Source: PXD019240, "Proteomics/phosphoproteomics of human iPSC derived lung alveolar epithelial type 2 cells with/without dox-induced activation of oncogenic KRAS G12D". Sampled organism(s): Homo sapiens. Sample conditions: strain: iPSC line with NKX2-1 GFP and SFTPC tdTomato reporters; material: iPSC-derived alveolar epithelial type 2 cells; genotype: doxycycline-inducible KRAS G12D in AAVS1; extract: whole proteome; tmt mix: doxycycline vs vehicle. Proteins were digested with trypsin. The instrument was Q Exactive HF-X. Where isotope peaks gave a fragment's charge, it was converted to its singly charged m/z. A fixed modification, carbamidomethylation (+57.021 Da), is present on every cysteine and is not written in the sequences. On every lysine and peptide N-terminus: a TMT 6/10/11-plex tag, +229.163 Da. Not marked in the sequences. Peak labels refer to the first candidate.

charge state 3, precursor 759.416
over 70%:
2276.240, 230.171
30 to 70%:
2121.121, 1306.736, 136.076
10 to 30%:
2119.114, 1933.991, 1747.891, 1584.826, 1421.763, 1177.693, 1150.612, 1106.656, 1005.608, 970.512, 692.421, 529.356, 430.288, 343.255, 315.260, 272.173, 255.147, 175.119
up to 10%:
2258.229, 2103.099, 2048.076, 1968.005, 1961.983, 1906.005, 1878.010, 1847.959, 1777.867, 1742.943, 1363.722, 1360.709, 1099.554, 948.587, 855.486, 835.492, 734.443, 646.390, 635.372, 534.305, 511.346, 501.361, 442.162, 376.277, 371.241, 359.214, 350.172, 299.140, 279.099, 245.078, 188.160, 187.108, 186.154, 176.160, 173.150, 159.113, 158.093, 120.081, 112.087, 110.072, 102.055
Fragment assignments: 175.12 y1, 272.17 y2, 371.24 y3, 534.31 y4, 948.59 y6, 1005.61 y7, 1106.66 y8, 1177.69 y9, 1306.74 y10, 1421.76 y11, 1584.83 y12, 1747.89 y13, 1933.99 y15, 343.26 b1, 430.29 b2, 529.36 b3, 692.42 b4, 855.49 b5, 970.51 b6, 1099.55 b7, 1742.94 b12, 1906.01 b13, 158.09 y1-NH3, 255.15 y2-NH3, 511.35 b3-H2O, 315.26 a1, 501.36 a3, 1878.01 a13, 2276.24 parent, 159.11 internal SV-CO, 187.11 internal SV, 245.08 internal N(+0.98)E, 279.10 internal YN(+0.98), 350.17 internal SVY, 442.16 internal YYN(+0.98), 635.37 internal GGKY, 102.06 imm. E, 112.09 imm. R-NH3, 136.08 imm. Y, 230.17 intact tag
Match: ISVYYN(+0.98)EATGGKYVPR [almost certain, 99%]
Modifications: deamidation on N6 | Molecular formula: C99[13C]8H164N22[15N]2O30 | Backbone bonds with an ion: 14 of 15 | Protein: Tubulin beta chain (TUBB, P07437) | Position in protein: 47-62 | Organism: Homo sapiens | Neutral mass: 2275.226 Da